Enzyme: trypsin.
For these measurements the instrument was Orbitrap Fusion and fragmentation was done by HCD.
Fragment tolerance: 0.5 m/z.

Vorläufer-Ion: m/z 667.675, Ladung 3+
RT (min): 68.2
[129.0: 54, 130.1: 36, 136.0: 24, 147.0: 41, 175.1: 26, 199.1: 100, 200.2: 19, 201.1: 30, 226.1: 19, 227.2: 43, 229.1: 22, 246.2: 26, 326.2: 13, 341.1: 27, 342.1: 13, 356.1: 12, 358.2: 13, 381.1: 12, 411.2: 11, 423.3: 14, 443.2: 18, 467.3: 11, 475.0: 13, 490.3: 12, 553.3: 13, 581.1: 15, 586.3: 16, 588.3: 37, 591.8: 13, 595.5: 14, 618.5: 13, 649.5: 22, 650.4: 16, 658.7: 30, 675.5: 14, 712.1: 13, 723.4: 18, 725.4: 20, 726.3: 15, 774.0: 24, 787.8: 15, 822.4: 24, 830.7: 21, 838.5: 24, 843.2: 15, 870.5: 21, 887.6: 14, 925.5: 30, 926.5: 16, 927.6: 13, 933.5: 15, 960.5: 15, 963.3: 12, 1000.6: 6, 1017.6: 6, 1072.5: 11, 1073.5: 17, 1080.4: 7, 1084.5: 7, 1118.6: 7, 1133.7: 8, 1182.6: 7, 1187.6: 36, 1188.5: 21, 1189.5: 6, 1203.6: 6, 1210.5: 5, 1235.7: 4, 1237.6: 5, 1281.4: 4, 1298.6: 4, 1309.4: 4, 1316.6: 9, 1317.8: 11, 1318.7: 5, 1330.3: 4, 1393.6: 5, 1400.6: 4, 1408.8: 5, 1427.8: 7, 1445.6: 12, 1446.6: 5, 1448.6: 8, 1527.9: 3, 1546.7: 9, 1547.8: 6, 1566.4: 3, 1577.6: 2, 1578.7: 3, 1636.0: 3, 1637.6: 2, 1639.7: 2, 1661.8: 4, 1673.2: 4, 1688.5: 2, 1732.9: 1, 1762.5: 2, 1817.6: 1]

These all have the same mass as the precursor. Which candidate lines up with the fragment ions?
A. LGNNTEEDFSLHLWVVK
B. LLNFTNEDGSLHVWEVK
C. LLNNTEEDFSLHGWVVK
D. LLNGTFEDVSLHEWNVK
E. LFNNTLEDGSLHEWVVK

C

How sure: 0.99
Fragment annotation: 129.0 y1-18 | 147.0 y1 | 199.1 a2 | 227.2 b2 | 229.1 y2-17 | 246.2 y2 | 341.1 b3 | 358.2 y9^3+ | 588.3 y5 | 658.7 y11^2+ | 723.4 y12^2+ | 725.4 y6 | 774.0 y13^2+ | 822.4 y14-17^2+ or y14-18^2+ | 830.7 y14^2+ | 838.5 y7 | 925.5 y8 | 926.5 y8 13C | 1072.5 y9 | 1187.6 y10 | 1188.5 y10 13C | 1298.6 y11-18 | 1316.6 y11 | 1445.6 y12 | 1446.6 y12 13C | 1546.7 y13 | 1547.8 y13 13C | 1639.7 b14-17